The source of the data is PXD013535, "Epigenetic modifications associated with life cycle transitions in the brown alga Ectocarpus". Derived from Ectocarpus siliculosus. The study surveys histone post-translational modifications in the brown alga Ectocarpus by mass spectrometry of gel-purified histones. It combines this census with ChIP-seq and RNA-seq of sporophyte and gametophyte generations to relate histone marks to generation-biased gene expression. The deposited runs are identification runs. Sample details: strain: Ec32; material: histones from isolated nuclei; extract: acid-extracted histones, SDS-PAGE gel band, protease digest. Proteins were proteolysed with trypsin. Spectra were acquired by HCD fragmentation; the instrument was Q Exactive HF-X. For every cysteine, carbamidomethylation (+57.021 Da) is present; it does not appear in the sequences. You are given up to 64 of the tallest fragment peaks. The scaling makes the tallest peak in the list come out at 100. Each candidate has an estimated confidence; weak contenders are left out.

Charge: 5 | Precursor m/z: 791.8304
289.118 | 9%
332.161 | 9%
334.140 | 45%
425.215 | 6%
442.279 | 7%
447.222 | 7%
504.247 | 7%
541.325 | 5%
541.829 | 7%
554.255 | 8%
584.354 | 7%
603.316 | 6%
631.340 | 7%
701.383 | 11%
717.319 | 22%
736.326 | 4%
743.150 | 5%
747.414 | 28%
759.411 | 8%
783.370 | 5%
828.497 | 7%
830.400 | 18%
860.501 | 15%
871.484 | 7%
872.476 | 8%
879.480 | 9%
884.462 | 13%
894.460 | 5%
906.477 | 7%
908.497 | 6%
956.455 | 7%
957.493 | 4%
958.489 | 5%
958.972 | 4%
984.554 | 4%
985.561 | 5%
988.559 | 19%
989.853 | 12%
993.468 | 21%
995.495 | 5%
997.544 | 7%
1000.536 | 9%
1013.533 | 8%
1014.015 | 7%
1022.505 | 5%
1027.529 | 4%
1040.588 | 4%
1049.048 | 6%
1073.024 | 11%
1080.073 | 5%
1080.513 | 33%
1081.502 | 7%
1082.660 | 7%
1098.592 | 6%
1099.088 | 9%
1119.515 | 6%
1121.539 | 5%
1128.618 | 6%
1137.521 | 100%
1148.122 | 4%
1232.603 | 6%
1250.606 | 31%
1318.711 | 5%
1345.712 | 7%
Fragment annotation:
internal-PFS 332.161
b5 584.354
y7 701.383
b6 747.414
b7 860.501
y9 871.484
y25 3+ 879.480
y26 3+ 908.497
y27 3+ 957.493
b8 988.559
y28 3+ 989.853
y10 1000.536
y19 2+ 1013.533
y20 2+ 1049.048
y21 2+ 1098.592
y21 2+ 13C 1099.088
y11 1128.618
y22 2+ 1148.122
y25 2+ 1318.711
Putative IDs: {"VRNLTYLQPFSPMLVVAHTNDVALFKEGLPASDAIK": "90%"}
Modifications: none; Elemental formula: C181H288N46O51S; Share of listed intensity explained: 26%; Backbone bonds with an ion: 15 of 35; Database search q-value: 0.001; Protein's organism: Ectocarpus siliculosus